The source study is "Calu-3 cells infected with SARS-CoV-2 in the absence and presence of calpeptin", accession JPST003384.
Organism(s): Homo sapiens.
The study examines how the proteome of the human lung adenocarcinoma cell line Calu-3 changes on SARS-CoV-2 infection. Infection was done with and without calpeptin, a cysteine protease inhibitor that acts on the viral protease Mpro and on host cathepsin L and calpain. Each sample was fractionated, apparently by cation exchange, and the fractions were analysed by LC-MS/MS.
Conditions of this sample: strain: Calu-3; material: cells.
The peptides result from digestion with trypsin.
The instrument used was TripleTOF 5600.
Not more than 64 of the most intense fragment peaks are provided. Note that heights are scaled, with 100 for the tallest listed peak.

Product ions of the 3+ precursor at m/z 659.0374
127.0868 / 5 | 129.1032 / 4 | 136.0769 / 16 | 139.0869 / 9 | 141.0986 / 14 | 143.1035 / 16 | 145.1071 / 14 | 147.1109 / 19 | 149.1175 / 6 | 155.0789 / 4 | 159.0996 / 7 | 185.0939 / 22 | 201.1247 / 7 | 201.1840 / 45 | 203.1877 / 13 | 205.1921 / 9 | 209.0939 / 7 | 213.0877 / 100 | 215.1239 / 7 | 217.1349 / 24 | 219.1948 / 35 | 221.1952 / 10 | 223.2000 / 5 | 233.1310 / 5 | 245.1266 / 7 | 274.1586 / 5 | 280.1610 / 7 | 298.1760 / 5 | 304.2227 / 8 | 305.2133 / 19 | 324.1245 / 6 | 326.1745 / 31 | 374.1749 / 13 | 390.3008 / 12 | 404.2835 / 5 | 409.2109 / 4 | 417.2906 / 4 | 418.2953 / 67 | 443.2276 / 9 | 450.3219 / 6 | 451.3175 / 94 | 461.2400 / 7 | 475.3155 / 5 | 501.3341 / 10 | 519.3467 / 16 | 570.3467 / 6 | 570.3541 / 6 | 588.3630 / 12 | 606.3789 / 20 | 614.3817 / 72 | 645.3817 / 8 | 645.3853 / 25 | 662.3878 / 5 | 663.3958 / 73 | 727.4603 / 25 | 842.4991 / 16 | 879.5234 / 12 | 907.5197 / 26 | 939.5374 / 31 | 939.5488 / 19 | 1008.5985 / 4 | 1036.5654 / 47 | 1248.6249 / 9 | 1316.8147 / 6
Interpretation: (+304.21)-ITSGPFEPDLYK(+304.21) - 99%
Modifications: an iTRAQ 8-plex tag on the N-terminus and an iTRAQ 8-plex tag on K12; Formula: C78[13C]14H143N19[15N]2O26; Explained intensity: 64%; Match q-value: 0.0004; Protein: Proliferation-associated protein 2G4 (PA2G4, Q9UQ80); Location: 333-344; Taxon: Homo sapiens
What each peak is:
| m/z | ion |
|---|---|
| 213.09 | int(PD) |
| 451.32 | y1 |
| 663.40 | b4 |
| 614.38 | y2 |
| 418.30 | b1 |
| 1036.57 | b7 |
| 907.52 | b6 |
| 645.39 | b4-H2O |
| 727.46 | y3 |
| 217.13 | int(PF-CO) |
| 185.09 | int(PD-CO) |
| 606.38 | b3 |
| 305.21 | tag ion |
| 939.55 | y5 |
| 842.50 | y4 |
| 519.35 | b2 |
| 136.08 | immonium Y |
| 879.52 | a6 |
| 588.36 | b3-H2O |
| 390.30 | a1 |
| 501.33 | b2-H2O |
| 1248.62 | b9 |
| 245.13 | int(PF) |